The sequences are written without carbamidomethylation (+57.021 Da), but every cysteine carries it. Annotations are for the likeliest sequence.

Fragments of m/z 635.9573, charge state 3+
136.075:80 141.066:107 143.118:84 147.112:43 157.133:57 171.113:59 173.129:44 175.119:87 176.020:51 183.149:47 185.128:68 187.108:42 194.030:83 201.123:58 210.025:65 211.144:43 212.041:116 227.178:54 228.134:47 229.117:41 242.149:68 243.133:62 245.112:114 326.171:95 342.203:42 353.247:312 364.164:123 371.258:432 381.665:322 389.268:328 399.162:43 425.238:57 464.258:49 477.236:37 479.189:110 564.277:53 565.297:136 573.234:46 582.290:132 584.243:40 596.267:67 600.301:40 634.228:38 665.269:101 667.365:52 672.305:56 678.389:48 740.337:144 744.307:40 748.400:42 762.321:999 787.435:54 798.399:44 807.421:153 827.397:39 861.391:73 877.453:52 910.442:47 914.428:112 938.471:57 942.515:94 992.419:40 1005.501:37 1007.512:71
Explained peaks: 147.112 is y_1 +K; 364.164 is y_3 +GC; 479.189 is y_4 +D; 665.269 is y_5 +W; 762.321 is y_6 +P; 381.665 is y_6^2; 861.391 is y_7 +V; 573.234 is b_5; 672.305 is b_6 +V; 914.428 is b_8 +LE; 744.307 is y_6-H2O; 342.203 is internal-VLE
Top candidate: ACP(ox)LDVLEMVPWDGCK
ID confidence: 0.70
Competing matches: anything else, 0.30

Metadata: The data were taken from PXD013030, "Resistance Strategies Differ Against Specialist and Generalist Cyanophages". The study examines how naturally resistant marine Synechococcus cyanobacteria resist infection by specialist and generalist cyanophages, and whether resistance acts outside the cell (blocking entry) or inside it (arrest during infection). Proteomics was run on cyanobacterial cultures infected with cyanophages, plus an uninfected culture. Recorded for this sample: organism: Synechococcus; treatment: cyanophage infection. The peptides come from proteins digested with trypsin. Measured on Q Exactive (HCD).